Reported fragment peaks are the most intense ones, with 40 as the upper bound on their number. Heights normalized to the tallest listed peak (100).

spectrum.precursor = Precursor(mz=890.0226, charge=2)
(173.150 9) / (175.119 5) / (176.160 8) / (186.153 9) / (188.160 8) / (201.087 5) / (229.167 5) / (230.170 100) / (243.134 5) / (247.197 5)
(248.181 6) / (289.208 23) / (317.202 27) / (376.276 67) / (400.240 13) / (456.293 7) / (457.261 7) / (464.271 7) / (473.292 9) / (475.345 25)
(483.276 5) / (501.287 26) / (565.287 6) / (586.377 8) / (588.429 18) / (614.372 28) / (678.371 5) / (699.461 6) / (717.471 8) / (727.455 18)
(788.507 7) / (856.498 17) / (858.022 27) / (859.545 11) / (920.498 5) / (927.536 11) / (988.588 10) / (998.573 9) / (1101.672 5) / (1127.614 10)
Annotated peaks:
  230.170 tag ion
  289.208 a1
  317.202 b1
  376.276 y1
  400.240 b2-CH4SO
  475.345 y2
  501.287 b3-CH4SO
  565.287 b3
  588.429 y3
  614.372 b4-CH4SO
  678.371 b4
  699.461 y4-H2O
  717.471 y4
  727.455 b5-CH4SO
  788.507 y5
  856.498 b6-CH4SO
  858.022 precursor-CH4SO^2
  859.545 y6
  920.498 b6
  927.536 b7-CH4SO
  988.588 y7
  998.573 b8-CH4SO
  1101.672 y8
  1127.614 b9-CH4SO
ID: (tmt)-SM(ox)TLLEAAELVK(tmt)
Estimated probability: 99%
Mods: a TMT 6/10/11-plex tag on the N-terminus, oxidation on M2 and a TMT 6/10/11-plex tag on K12
Cleavages seen: 10 of 11
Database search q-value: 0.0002
Order taken from the database: M2-T3

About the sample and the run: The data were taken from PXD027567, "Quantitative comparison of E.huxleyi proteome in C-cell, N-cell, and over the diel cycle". Origin (species): Emiliania huxleyi. Protease used: trypsin. Precursors were fragmented using HCD; instrument: Q Exactive HF.